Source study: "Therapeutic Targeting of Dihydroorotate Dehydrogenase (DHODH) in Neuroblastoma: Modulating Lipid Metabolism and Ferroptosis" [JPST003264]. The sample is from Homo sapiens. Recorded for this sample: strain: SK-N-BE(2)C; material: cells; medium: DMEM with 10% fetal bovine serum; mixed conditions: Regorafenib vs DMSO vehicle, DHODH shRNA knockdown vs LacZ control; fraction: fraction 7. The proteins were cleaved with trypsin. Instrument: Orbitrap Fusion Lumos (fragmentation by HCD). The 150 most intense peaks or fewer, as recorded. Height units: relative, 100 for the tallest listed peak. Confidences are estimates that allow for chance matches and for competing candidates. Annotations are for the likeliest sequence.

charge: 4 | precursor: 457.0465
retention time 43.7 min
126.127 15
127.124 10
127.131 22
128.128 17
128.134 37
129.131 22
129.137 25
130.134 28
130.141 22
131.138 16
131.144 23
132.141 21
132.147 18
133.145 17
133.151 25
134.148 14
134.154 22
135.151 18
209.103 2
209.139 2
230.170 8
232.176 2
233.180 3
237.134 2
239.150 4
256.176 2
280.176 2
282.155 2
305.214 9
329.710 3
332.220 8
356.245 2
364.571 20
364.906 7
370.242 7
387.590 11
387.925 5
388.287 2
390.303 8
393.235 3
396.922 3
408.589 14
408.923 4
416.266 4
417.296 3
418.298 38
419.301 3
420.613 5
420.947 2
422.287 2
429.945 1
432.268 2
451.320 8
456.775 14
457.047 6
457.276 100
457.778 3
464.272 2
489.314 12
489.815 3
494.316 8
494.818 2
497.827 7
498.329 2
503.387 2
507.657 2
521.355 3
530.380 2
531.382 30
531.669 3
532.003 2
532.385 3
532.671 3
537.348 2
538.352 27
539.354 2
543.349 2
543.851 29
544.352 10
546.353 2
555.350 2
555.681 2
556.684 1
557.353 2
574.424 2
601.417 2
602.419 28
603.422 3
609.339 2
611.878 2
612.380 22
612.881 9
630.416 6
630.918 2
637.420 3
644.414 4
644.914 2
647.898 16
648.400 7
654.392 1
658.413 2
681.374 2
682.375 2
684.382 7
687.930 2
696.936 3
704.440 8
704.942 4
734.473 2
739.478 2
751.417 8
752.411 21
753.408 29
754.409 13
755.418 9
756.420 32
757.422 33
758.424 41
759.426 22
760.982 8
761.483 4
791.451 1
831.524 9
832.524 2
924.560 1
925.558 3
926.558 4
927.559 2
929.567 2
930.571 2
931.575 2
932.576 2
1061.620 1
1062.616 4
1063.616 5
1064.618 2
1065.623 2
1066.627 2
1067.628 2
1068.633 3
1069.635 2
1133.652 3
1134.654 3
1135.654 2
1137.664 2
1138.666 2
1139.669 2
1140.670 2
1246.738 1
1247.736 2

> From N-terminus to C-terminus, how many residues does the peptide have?
The peptide has 11 residues.

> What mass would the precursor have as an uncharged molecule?
It is 1824.157 Da, since (m/z − 1.00728) × 4 gives that value.

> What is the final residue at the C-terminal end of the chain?
It is lysine (K).

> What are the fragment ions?
* 451.320 = y(1)
* 538.352 = y(2)
* 637.420 = y(3)
* 734.473 = y(4)
* 831.524 = y(5)
* 416.266 = y(5)++
* 494.316 = y(6)++
* 543.851 = y(7)++
* 612.380 = y(8)++
* 408.589 = y(8)+++
* 647.898 = y(9)++
* 432.268 = y(9)+++
* 704.440 = y(10)++
* 418.298 = b(1)
* 531.382 = b(2)
* 602.419 = b(3)
* 739.478 = b(4)
* 370.242 = b(4)++
* 497.827 = b(6)++
* 332.220 = b(6)+++
* 546.353 = b(7)++
* 364.571 = b(7)+++
* 396.922 = b(8)+++
* 644.414 = b(9)++
* 429.945 = b(9)+++
* 687.930 = b(10)++
* 489.314 = b(6)-NH3++
* 537.348 = b(7)-H2O++
* 390.303 = a(1)
* 503.387 = a(2)
* 574.424 = a(3)
* 457.047 = precursor++++
* 209.103 = int(AH)
* 209.139 = int(HV-CO)
* 237.134 = int(HV)
* 256.176 = int(VR)
* 393.235 = int(HVR)
* 464.272 = int(AHVR)
* 305.214 = cleaved tag
* 126.127 = reporter ion
* 127.124 = reporter ion
* 127.131 = reporter ion
* 128.128 = reporter ion
* 128.134 = reporter ion
* 129.131 = reporter ion
* 129.137 = reporter ion
* 130.134 = reporter ion
* 130.141 = reporter ion
* 131.138 = reporter ion
* 131.144 = reporter ion
* 132.141 = reporter ion
* 132.147 = reporter ion
* 133.145 = reporter ion
* 133.151 = reporter ion
* 134.148 = reporter ion
* 134.154 = reporter ion
* 135.151 = reporter ion
* 364.906 = b(7)+++ 13C
* 408.923 = y(8)+++ 13C
* 419.301 = b(1) 13C
* 489.815 = b(6)-NH3++ 13C
* 494.818 = y(6)++ 13C
* 498.329 = b(6)++ 13C
* 532.385 = b(2) 13C
* 539.354 = y(2) 13C
* 544.352 = y(7)++ 13C
* 603.422 = b(3) 13C
* 612.881 = y(8)++ 13C
* 644.914 = b(9)++ 13C
* 648.400 = y(9)++ 13C
* 704.942 = y(10)++ 13C
* 832.524 = y(5) 13C

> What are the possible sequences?
1. [TMTpro]-LLAHVRPPVSK[TMTpro] (secure)

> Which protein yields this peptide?
ATP-dependent 6-phosphofructokinase, muscle type (PFKM, P08237), residues 387 to 397.

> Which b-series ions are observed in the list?
b1, b2, b3, b4, b6, b7, b8, b9 and b10.

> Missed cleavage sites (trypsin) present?
No missed cleavages.

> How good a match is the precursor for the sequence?
From the calculated m/z, 457.0471, an error of -1.4 ppm follows.